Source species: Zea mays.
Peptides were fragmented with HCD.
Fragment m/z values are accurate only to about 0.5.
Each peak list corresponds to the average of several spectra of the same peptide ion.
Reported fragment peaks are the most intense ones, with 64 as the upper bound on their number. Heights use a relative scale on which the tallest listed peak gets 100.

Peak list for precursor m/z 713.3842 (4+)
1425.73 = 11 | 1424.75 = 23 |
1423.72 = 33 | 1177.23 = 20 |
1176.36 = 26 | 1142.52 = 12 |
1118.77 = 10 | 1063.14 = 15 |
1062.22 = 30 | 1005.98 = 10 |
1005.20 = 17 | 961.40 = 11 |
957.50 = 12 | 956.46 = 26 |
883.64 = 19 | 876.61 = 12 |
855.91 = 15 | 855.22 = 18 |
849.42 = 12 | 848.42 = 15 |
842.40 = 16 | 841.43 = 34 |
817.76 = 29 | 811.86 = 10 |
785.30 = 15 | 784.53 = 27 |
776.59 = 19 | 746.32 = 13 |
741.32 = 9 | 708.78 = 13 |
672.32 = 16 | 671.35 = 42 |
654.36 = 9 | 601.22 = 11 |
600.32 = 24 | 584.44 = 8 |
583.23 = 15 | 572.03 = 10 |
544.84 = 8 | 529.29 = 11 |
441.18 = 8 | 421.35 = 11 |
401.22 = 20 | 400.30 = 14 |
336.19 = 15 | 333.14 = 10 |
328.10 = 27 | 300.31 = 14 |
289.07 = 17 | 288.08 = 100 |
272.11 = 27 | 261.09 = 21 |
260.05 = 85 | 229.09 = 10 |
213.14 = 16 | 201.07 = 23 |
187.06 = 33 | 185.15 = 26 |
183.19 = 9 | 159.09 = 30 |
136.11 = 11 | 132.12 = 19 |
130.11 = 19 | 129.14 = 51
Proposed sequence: TWLVDINNETLKPLAWDGLAAEKPR
Estimated confidence: confident, 99%
Mods: none; Chemical formula: C130H204N34O38; Monoisotopic mass: 2849.5076 Da; Order not shown by the fragments: T1-W2, N8-E9, T10-L11, P13-A15, W16-D17, P24-R25
Peak identities: y2 (272.11) | y3 (400.30) | y4 (529.29) | y5 (600.32) | y6 (671.35) | y6 2+ (336.19) | y7 (784.53) | y8 (841.43) | y8 2+ (421.35) | y10 (1142.52) | y13 (1423.72) | y14 2+ (776.59) | y16 2+ (883.64) | y18 2+ (1005.20) | y19 2+ (1062.22) | y20 2+ (1118.77) | y20 3+ (746.32) | y21 2+ (1176.36) | b2 (288.08) | b3 (401.22) | y6-NH3 (654.36) | a2 (260.05) | b15 2+ or y23 3+ (855.22) | y9 or b8 (956.46) | immonium W (159.09) | y5 M+1 (601.22) | y6 M+1 (672.32) | y13 M+1 (1424.75)